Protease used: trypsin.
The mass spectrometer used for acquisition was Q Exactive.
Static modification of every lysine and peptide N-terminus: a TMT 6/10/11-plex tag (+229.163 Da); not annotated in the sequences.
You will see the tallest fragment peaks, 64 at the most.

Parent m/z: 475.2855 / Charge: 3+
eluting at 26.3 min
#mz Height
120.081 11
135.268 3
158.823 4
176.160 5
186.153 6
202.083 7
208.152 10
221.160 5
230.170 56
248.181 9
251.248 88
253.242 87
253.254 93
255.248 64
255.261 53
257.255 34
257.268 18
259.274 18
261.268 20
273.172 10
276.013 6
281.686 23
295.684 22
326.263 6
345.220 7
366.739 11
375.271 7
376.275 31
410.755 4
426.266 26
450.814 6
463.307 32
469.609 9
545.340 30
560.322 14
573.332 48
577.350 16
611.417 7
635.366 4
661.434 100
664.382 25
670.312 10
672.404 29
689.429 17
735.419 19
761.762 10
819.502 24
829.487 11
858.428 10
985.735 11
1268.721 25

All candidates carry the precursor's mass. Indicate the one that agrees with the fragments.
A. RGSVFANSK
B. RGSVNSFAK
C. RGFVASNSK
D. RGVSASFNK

Which one? C, RGFVASNSK. Looking at matched b and y ions, we get 3 for A, 1 for B, 8 for C and 1 for D.

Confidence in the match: 99%
Fragment ions: 120.081 immonium F | 230.170 intact tag | 295.684 b3²⁺ | 345.220 b4²⁺ | 376.275 y1 | 426.266 b2-NH3 | 463.307 y2 | 469.609 precursor-NH3³⁺ | 560.322 y3-NH3 | 573.332 b3-NH3 | 577.350 y3 | 661.434 a4 | 664.382 y4 | 672.404 b4-NH3 | 689.429 b4 | 735.419 y5 | 829.487 b6-H2O